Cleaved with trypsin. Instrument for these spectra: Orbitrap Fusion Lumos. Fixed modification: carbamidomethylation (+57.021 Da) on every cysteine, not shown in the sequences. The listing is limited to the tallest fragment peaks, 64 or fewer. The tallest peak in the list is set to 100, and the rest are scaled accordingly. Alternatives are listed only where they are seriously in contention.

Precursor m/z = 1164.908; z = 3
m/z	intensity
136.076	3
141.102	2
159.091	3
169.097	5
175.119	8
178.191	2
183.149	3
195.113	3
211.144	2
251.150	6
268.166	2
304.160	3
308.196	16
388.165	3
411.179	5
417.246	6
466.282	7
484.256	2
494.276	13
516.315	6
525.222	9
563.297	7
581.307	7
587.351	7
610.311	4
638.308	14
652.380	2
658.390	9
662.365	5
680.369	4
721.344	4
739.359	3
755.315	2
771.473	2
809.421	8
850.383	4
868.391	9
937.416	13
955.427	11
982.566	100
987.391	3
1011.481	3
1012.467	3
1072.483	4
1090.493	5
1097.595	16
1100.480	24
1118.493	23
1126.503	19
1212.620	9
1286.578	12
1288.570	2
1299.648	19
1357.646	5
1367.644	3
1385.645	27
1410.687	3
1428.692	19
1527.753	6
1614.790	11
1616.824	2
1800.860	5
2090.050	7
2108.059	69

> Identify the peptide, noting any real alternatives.
IHCNITESYPAVPPIWSVESDDPNLAAVLER
Confidence in the match: firm, 99%

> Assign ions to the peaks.
136.076 [immonium Y] | 141.102 [int(PA-28)] | 159.091 [immonium W] | 169.097 [int(PA)] | 175.119 [y1] | 183.149 [int(PI-28)] | 195.113 [int(PP)] | 211.144 [int(PI)] | 251.150 [b2] | 268.166 [int(PAV)] | 304.160 [y2] | 308.196 [int(PPI)] | 388.165 [int(CNI)] | 411.179 [b3] | 417.246 [y3] | 484.256 [int(PIWS)] | 494.276 [int(PPIW)] | 516.315 [y4] | 525.222 [b4] | 581.307 [int(PPIWS)] | 587.351 [y5] | 610.311 [a5] | 638.308 [b5] | 658.390 [y6] | 721.344 [b6-18] | 739.359 [b6] | 771.473 [y7] | 850.383 [b7-18] | 868.391 [b7] | 937.416 [b8-18] | 955.427 [b8] | 982.566 [y9] | 1090.493 [a9] | 1097.595 [y10] | 1100.480 [b9-18] | 1118.493 [b9] | 1212.620 [y11] | 1286.578 [b11] | 1299.648 [y12] | 1357.646 [a12] | 1367.644 [b12-18] | 1385.645 [b12] | 1410.687 [y13-18] | 1428.692 [y13] | 1527.753 [y14] | 1614.790 [y15] | 1800.860 [y16] | 2090.050 [y19-18] | 2108.059 [y19]

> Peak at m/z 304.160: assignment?
The identity of the m/z 304.160 peak is y2: the last 2 residues (ER), charge 1+.

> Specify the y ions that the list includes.
y1, y2, y3, y4, y5, y6, y7, y9, y10, y11, y12, y13, y14, y15, y16 and y19.

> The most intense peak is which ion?
m/z: 982.566 | Ion: y9 | Description: the last 9 residues (PNLAAVLER), charge 1+

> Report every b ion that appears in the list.
b2, b3, b4, b5, b6, b7, b8, b9, b11 and b12.